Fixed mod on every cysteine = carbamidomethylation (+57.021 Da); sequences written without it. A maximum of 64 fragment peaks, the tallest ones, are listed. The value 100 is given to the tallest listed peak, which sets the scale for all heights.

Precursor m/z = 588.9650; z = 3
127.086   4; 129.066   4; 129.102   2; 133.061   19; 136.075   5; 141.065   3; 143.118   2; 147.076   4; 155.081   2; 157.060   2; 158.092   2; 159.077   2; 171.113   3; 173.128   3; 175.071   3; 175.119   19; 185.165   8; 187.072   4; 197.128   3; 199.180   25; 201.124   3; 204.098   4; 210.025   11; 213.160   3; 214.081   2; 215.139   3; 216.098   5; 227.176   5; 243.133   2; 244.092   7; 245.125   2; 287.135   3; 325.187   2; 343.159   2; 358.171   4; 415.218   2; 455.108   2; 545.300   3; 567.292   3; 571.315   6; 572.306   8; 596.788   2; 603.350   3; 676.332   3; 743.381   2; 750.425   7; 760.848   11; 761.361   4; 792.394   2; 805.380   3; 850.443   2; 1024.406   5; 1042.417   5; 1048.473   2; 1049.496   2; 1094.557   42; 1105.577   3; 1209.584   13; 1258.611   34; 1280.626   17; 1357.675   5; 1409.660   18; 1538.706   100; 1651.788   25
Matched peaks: 1538.706: y13 | 1094.557: y9 | 1651.788: y14 | 199.180: a2 | 175.119: y1 | 1409.660: y12 | 1280.626: y11 | 1209.584: y10 | 760.848: y13-H2O 2+ | 185.165: internal-VI-CO | 244.092: internal-AN[Deamidated]G | 227.176: b2 | 136.075: imm. Y | 187.072: internal-AN[Deamidated] | 215.139: internal-IE-CO | 213.160: internal-VI | 173.128: internal-IS-CO | 201.124: internal-IS | 603.350: y5 | 158.092: y1-NH3 | 243.133: internal-IE | 245.125: y2-NH3 | 159.077: internal-AN[Deamidated]-CO | 596.788: y10-NH3 2+
Matches:
#1 IIEEAN[Deamidated]GYRDEVISR (0.98)
PTMs: deamidation on N6 | Elemental formula: C75H121N21O28 | Error: +2.4 ppm | Explained intensity: 64% | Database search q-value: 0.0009

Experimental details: Species: Pseudomonas aeruginosa BWHPSA046. Sample conditions: strain: PAO1; material: total cell lysate; extract: streptavidin enrichment of desthiobiotin-clicked proteins. For digestion, trypsin was used. The spectra were recorded on Q Exactive Plus. Fragment m/z values are singly charged equivalents where a charge could be assigned, and as recorded otherwise.